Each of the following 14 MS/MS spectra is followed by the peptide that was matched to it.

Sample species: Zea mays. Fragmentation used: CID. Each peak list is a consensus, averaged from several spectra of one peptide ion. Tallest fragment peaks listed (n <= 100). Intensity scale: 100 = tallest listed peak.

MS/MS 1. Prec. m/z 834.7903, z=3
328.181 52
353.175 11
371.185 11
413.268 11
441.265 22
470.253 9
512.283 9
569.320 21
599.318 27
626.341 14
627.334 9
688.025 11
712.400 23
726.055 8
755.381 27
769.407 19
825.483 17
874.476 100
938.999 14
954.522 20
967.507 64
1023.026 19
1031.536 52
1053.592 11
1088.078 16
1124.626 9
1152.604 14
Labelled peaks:
512.28  y4
599.32  y5 +S
712.40  y6 +I
825.48  y7 +L
954.52  y8 +E
1053.59  y9 +V
1124.63  y10 +A
627.33  y11^2 +E
769.41  y14^2 +GVQ
874.48  y16^2 +PL
939.00  y17^2 +E
967.51  y18^2 +G
1031.54  y19^2 +Q
1088.08  y20^2 +I
1152.60  y21^2 +E
328.18  b3 +VVE
441.27  b4 +I
569.32  b5 +Q
626.34  b6 +G
755.38  b7 +E
1023.03  y19-NH3^2
413.27  a4
353.18  internal EIQ-H2O
371.19  internal EIQ
470.25  internal VEIQ
Proposed peptides:
- VVEIQGEPLGVQEAVELISSHLR, probability 0.99

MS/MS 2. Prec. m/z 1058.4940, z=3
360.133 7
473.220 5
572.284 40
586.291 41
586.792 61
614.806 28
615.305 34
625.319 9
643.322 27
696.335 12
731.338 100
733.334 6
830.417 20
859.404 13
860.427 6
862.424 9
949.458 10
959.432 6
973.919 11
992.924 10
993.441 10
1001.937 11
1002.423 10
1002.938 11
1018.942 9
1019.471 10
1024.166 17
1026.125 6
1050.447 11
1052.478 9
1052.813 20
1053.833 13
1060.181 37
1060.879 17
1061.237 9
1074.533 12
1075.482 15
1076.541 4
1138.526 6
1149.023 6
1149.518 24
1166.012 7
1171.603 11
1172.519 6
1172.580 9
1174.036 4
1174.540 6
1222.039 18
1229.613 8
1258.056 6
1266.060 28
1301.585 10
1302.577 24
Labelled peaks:
731.34  y6
830.42  y7 +V
1074.53  y9 +PF
1171.60  y10 +P
586.29  y10^2
614.81  y11^2 +G
696.34  y12^2 +Y
1075.48  y20^2
1149.02  y21^2 +F
1266.06  y23^2 +SF
1301.59  y24^2 +A
572.28  b5
643.32  b6 +A
1138.53  b11
1001.94  b19^2
1050.45  b20^2 +P
1172.52  b22^2 +PF
1222.04  b23^2 +V
625.32  b6-H2O
859.40  b8-H2O
992.92  b19-H2O^2
1052.48  p-H2O^3
1052.81  p-NH3^3
360.13  internal TEE
473.22  internal TEEL
615.31  y11^2 13C
993.44  b19-H2O^2 13C
1002.42  b19^2 13C
1002.94  b19^2 13C2
Proposed peptides:
- VTEELASFFGGGAHSYEYGPPFVPGEIC[Carbamidomethyl]R, probability 0.90

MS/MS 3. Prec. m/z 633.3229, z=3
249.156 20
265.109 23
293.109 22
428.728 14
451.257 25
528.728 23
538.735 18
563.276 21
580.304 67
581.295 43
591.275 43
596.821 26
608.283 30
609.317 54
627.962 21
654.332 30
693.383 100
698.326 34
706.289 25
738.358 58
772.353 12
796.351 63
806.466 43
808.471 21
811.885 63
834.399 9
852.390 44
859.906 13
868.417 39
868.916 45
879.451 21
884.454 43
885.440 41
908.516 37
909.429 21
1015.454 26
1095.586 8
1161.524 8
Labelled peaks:
451.26  y3 +YLR
580.30  y4 +E
693.38  y5 +L
806.47  y6 +L
1095.59  y9 +STT
596.82  y10^2 +P
654.33  y11^2 +D
293.11  b2 +YE
591.28  b6
706.29  b7 +D
563.28  y4-NH3
265.11  a2
Proposed peptides:
- YEAAGVDPSTTLLEYLR, probability 0.99

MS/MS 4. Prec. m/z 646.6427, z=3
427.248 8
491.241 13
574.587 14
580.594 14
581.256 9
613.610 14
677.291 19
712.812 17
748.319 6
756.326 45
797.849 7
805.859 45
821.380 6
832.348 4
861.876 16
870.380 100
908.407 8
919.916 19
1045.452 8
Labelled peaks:
491.24  y5
821.38  y8 +C[Carbamidomethyl]AV
908.41  y9 +S
1045.45  y10 +H
677.29  y13^2 +GNH
712.81  y14^2 +A
756.33  y15^2 +S
805.86  y16^2 +V
870.38  y17^2 +E
580.59  y17^3
919.92  y18^2 +V
613.61  y18^3
427.25  b4
861.88  y17-NH3^2
Proposed peptides:
- VVEVSAGNHHSC[Carbamidomethyl]AVTADGK, probability 0.99

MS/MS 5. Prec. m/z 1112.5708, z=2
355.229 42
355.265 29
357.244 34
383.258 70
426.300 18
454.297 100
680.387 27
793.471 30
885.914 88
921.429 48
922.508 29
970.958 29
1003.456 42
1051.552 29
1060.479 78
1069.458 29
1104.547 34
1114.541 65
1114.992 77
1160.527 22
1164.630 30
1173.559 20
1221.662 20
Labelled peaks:
357.24  y3 +PLK
1003.46  y10
1060.48  y11 +G
1173.56  y12 +L
885.91  y17^2
921.43  y18^2 +A
970.96  y19^2 +V
383.26  b4
454.30  b5 +A
680.39  b7 +PE
793.47  b8 +L
922.51  b9 +E
1051.55  b10 +E
1164.63  b11 +L
1221.66  b12 +G
355.27  a4
426.30  a5
355.23  internal LAVA
Proposed peptides:
- VLAVAPELEELGGSDDSNAPLK, probability 0.90

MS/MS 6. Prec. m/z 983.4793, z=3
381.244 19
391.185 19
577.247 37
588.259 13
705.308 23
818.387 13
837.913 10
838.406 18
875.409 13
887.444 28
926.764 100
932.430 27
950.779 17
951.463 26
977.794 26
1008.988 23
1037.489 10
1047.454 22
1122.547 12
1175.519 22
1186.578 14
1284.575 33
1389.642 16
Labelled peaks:
391.19  y3 +SER
577.25  y5 +GE
705.31  y6 +Q
818.39  y7 +L
875.41  y8 +G
932.43  y9 +G
1047.45  y10 +D
1175.52  y11 +Q
588.26  y11^2
1284.58  y24^2
1389.64  y26^2 +PL
926.76  y26^3
381.24  b4
837.91  b16^2
887.44  b17^2 +V
951.46  b18^2 +Q
1008.99  b19^2 +D
1037.49  b20^2 +G
1122.55  b22^2 +GL
1186.58  b23^2 +Q
977.79  p-NH3^3
838.41  b16^2 13C
Proposed peptides:
- VAPLPEDRPVGGEVEEVQDGGLQGESER, probability 0.90

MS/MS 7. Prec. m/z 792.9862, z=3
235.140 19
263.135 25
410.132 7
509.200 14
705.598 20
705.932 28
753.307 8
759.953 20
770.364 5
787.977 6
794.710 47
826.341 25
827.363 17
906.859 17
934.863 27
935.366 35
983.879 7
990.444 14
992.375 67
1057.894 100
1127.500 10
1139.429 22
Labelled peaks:
770.36  y6
990.44  y8 +YG
1127.50  y9 +H
826.34  y13^2
934.86  y15^2 +GC[Carbamidomethyl]
992.38  y16^2 +D
1057.89  y17^2 +M
705.60  y17^3
1139.43  y18^2 +Y
759.95  y18^3
263.14  b2 +VY
509.20  b4 +MD
235.14  a2
410.13  internal YMD
705.93  y17^3 13C
935.37  y15^2 13C
Proposed peptides:
- VYMDGC[Carbamidomethyl]FDMMHYGHC[Carbamidomethyl]NALR, probability 0.99

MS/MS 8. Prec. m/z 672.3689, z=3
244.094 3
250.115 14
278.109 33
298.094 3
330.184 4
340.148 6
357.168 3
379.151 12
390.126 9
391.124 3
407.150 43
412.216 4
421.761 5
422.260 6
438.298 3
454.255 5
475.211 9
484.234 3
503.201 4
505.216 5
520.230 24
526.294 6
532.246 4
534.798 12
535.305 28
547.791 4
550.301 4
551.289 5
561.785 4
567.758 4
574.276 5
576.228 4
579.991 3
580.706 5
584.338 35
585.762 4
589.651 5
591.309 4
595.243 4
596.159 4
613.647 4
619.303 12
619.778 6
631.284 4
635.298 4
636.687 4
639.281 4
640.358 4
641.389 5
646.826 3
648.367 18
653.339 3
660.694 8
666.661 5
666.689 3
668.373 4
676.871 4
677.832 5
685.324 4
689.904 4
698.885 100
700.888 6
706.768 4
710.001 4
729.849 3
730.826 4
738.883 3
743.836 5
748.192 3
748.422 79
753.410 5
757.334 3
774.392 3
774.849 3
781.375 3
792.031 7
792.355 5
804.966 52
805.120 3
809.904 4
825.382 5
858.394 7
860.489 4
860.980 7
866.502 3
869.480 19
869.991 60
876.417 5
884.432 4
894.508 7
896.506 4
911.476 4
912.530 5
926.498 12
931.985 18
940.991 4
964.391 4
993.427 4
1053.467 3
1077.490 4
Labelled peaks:
421.76  y7^2
534.80  y9^2 +PE
584.34  y10^2 +V
648.37  y11^2 +Q
698.89  y12^2 +T
748.42  y13^2 +V
804.97  y14^2 +L
869.48  y15^2 +E
579.99  y15^3
926.50  y16^2 +N
278.11  b2 +YN
407.15  b3 +E
520.23  b4 +L
619.30  b5 +V
526.29  y9-NH3^2
860.49  y15-H2O^2
860.98  y15-NH3^2
390.13  b3-NH3
503.20  b4-NH3
250.12  a2
379.15  a3
591.31  a5
666.69  p-NH3^3
357.17  internal NEL
391.12  b3-NH3 13C
Proposed peptides:
- YNELVTQVPESTRPLLR, probability 0.99

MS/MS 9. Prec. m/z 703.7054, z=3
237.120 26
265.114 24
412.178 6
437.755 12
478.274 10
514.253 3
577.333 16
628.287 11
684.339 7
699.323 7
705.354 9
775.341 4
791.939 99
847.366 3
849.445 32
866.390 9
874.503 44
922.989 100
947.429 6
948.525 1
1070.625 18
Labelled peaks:
478.27  y4
577.33  y5 +V
874.50  y8 +PVT
437.76  y8^2
1070.63  y10 +PV
791.94  y15^2
849.45  y16^2 +D
922.99  y17^2 +F
265.11  b2 +TY
412.18  b3 +F
237.12  a2
Proposed peptides:
- TYFDPETGKPVPVTVVGFR, probability 0.90

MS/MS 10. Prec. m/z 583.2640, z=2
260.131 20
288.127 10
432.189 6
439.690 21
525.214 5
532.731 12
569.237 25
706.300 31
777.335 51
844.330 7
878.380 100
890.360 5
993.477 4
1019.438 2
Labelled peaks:
569.24  y4
706.30  y5 +H
777.34  y6 +A
878.38  y7 +T
439.69  y7^2
532.73  y8^2 +W
288.13  b2 +TW
844.33  b7
260.13  a2
Proposed peptides:
- TWTAHC[Carbamidomethyl]SFR, probability 0.99

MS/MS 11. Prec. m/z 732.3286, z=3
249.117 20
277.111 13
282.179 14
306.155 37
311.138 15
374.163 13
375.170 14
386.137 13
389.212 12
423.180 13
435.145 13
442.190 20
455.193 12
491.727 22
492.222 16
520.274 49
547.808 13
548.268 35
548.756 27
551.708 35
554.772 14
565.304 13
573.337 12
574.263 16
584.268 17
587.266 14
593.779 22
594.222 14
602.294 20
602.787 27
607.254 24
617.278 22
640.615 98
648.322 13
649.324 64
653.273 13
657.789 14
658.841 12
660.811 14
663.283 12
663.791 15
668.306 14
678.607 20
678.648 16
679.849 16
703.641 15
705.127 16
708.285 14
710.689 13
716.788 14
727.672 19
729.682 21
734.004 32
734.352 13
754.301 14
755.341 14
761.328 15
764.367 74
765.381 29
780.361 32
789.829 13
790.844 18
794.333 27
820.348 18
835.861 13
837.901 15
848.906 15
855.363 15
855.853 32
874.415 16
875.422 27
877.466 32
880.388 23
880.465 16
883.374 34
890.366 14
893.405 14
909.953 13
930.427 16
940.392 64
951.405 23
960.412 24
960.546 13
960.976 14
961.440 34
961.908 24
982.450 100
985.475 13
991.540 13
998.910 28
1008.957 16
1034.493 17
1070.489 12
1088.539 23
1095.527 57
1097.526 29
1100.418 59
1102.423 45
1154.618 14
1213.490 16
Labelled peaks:
306.16  y2 +MR
649.32  y5 +ETI
780.36  y6 +M
940.39  y7 +C[Carbamidomethyl]
1100.42  y8 +C[Carbamidomethyl]
1213.49  y9 +I
607.25  y9^2
883.37  b9
442.19  b9^2
982.45  b10 +V
491.73  b10^2
1095.53  b11 +I
548.27  b11^2
708.29  b13^2 +C[Carbamidomethyl]C[Carbamidomethyl]
794.33  b8-H2O
492.22  b10^2 13C
Proposed peptides:
- TVNSGHSEAVIC[Carbamidomethyl]C[Carbamidomethyl]METIMR, probability 0.90

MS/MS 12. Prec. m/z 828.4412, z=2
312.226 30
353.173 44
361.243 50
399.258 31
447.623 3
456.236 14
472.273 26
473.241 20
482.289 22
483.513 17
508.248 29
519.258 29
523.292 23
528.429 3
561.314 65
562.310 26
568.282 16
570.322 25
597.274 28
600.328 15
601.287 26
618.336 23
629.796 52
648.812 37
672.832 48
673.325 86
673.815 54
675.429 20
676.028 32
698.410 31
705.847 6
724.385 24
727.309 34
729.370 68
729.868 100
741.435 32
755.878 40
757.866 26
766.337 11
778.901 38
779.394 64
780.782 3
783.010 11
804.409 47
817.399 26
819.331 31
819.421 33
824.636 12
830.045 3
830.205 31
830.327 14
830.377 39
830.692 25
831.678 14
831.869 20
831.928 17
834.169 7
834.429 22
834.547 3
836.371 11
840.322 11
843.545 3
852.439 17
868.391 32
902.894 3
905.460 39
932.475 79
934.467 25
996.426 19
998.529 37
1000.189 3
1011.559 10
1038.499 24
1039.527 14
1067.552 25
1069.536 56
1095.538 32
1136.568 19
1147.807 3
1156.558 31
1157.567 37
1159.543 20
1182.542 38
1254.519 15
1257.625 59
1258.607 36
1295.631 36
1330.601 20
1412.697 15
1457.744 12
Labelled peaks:
361.24  y3 +LTK
561.31  y5 +AE
618.34  y6 +G
804.41  y7 +W
932.48  y8 +Q
1069.54  y9 +H
1156.56  y10 +S
1257.63  y11 +T
672.83  y12^2 +S
1457.74  y13 +I
729.37  y13^2
778.90  y14^2 +V
312.23  b3 +VVI
399.26  b4 +S
724.39  b7 +TSH
852.44  b8 +Q
1038.50  b9 +W
1095.54  b10 +G
1295.63  b12 +AE
472.27  y4-H2O
473.24  y4-NH3
600.33  y6-H2O
482.29  b5-H2O
834.43  b8-H2O
1067.55  a10
819.42  p-H2O^2
562.31  y5 13C
729.87  y13^2 13C
779.39  y14^2 13C
1157.57  y10 13C
Proposed peptides:
- VVISTSHQWGAELTK, probability 0.99

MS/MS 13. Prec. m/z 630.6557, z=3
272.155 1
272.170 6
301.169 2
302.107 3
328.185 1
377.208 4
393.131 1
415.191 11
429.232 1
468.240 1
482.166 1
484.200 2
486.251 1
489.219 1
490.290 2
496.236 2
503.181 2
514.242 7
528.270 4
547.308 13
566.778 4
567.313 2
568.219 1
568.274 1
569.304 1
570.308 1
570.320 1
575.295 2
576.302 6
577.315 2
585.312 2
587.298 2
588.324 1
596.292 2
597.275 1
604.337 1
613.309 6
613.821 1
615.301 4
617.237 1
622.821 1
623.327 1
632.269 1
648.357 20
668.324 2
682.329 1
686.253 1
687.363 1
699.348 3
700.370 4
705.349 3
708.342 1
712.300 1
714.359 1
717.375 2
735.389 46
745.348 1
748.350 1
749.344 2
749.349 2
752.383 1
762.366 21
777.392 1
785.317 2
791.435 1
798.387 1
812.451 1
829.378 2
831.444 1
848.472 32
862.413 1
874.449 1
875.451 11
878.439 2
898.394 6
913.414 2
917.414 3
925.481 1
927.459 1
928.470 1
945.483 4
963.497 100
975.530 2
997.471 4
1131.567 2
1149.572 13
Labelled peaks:
576.30  y5
705.35  y6 +E
762.37  y7 +G
875.45  y8 +I
328.19  b3 +VLD
514.24  b5 +AD
613.31  b6 +V
714.36  b7 +T
829.38  b8 +D
745.35  y7-NH3
496.24  b5-H2O
898.39  b9-H2O
997.47  b10-H2O
486.25  a5
585.31  a6
577.32  y5 13C
Proposed peptides:
- VLDADVTDSVIGEGC[Carbamidomethyl]VIK, probability 0.99

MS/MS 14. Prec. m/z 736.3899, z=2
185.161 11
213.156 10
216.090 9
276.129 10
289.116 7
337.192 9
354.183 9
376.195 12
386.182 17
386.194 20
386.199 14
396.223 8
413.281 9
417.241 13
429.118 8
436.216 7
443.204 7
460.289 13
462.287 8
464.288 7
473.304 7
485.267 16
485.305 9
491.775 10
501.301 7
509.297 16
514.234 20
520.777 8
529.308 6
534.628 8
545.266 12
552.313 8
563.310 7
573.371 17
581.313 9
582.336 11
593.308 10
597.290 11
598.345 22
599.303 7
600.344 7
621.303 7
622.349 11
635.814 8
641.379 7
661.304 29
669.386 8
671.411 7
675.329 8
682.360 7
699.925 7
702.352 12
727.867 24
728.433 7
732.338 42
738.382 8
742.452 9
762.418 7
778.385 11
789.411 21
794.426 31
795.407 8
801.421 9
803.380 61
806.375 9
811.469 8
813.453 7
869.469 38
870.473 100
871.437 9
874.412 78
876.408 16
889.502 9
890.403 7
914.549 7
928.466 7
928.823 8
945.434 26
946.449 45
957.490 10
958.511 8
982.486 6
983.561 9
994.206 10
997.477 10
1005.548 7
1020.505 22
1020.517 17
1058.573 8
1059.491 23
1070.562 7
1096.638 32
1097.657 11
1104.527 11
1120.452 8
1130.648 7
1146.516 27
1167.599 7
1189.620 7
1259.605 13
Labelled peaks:
386.18  y3 +MVH
443.20  y4 +G
514.23  y5 +A
661.30  y6 +F
732.34  y7 +A
803.38  y8 +A
874.41  y9 +A
945.43  y10 +A
1059.49  y11 +N
1146.52  y12 +S
1259.61  y13 +L
213.16  b2 +VI
413.28  b4 +LS
598.35  b6 +NA
669.39  b7 +A
811.47  b9 +AA
958.51  b10 +F
621.30  y13-H2O^2
509.30  b5-H2O
581.31  b6-NH3
794.43  b9-NH3
185.16  a2
727.87  p-NH3^2
276.13  internal FAG
386.20  internal LSNA
Proposed peptides:
- VILSNAAAAFAGMVH, probability 0.99